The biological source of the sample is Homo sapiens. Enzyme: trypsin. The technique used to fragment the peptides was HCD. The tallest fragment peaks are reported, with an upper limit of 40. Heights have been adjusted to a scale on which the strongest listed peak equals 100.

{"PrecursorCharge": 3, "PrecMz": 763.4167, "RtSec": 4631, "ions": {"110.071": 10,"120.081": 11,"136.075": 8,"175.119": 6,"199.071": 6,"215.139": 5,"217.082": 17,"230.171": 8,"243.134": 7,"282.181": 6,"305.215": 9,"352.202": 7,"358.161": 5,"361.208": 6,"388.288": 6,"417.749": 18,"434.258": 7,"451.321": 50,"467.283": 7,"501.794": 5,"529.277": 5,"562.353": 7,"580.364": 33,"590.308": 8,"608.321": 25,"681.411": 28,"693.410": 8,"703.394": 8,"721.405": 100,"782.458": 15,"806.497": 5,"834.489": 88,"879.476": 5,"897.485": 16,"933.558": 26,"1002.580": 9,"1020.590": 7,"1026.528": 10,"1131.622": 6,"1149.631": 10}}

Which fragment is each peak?
internal SE-18 at 199.071; internal EL-28 at 215.139; internal SE at 217.082; internal EL at 243.134; whole tag at 305.215; internal LED at 358.161; b1 at 434.258; y1 at 451.321; y2-18 at 562.353; y2 at 580.364; b3-18 at 590.308; b3 at 608.321; y3 at 681.411; a4 at 693.410; b4-18 at 703.394; b4 at 721.405; y4 at 782.458; a5 at 806.497; b5 at 834.489; y5-18 at 879.476; y5 at 897.485; b6 at 933.558; b7-18 at 1002.580; b7 at 1020.590; y6 at 1026.528; b8-18 at 1131.622; b8 at 1149.631

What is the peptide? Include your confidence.
(+304.21)-ESSLLVSELEDTTEK(+304.21) (99%)